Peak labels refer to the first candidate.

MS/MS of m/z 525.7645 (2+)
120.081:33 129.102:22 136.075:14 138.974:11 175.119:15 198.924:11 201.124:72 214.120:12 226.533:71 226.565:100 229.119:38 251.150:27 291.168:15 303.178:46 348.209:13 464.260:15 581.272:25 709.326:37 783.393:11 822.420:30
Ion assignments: 175.12 y1+ +R, 303.18 y2+ +Q, 581.27 y4+ +YD, 709.33 y5+ +Q, 822.42 y6+ +L, 229.12 b2+ +DL, 201.12 a2+, 136.08 Imm-Y
Proposed sequence: DLLQYDQR (prob. 99%)
Modifications: none
Chemical formula: C45H71N13O16
Theoretical neutral mass: 1049.5142 Da
Intensity explained: 45%
Backbone bonds with an ion: 5 of 7
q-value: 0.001
Observed mass: 1049.514 Da
Order taken from the database: D1-L2, Y5-D6

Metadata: The sample was prepared from Fomitopsis pinicola. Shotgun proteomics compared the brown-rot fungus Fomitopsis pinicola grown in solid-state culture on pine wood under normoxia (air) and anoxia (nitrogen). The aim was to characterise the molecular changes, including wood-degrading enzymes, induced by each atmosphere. The digestion used trypsin. Instrument for these spectra: Orbitrap Exploris 480.